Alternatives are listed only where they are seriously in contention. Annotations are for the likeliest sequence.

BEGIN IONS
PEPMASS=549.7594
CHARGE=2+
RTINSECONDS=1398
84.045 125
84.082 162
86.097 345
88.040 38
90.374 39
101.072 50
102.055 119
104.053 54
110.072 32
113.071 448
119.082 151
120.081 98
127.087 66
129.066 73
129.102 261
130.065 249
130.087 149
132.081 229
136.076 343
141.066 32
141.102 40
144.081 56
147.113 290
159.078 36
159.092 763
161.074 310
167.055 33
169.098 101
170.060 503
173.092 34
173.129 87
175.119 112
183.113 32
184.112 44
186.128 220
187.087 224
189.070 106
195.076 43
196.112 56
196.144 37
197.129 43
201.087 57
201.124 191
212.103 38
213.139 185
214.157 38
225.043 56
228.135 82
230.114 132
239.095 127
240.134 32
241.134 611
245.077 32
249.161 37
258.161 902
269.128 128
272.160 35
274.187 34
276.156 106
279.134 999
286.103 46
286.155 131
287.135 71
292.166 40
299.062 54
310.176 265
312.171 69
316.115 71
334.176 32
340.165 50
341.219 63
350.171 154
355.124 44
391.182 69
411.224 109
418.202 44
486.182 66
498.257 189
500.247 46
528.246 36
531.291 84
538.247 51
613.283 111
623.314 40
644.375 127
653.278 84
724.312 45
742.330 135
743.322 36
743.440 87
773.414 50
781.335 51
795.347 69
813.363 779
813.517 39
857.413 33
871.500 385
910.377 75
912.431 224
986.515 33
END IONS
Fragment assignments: 84.045 is imm. E-H2O; 84.082 is imm. K-NH3; 88.040 is imm. D; 102.055 is imm. E; 129.102 is y1-H2O; 130.087 is y1-NH3; 136.076 is imm. Y; 147.113 is y1; 159.092 is imm. W; 258.161 is a2; 286.155 is b2; 292.166 is y2-H2O; 310.176 is y2; 316.115 is int AED; 411.224 is y3; 498.257 is y4; 613.283 is y5; 724.312 is y6-H2O; 742.330 is y6; 795.347 is y7-H2O; 813.363 is y7; 912.431 is y8
ID: WVAEDSTYK
Estimated confidence: 99%
Chemical formula: C50H71N11O17 | Monoisotopic mass: 1097.5029 Da | Precursor mass error: +1.2 ppm | Matched intensity: 37% | Cleavages seen: 8 of 8 | Observed mass: 1097.504 Da | Termini: one end was not made by the enzyme | Residues whose order the peaks leave open: none

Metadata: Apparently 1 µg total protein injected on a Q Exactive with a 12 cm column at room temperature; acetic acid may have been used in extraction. Protein digestion was performed with trypsin. Fragmentation = HCD.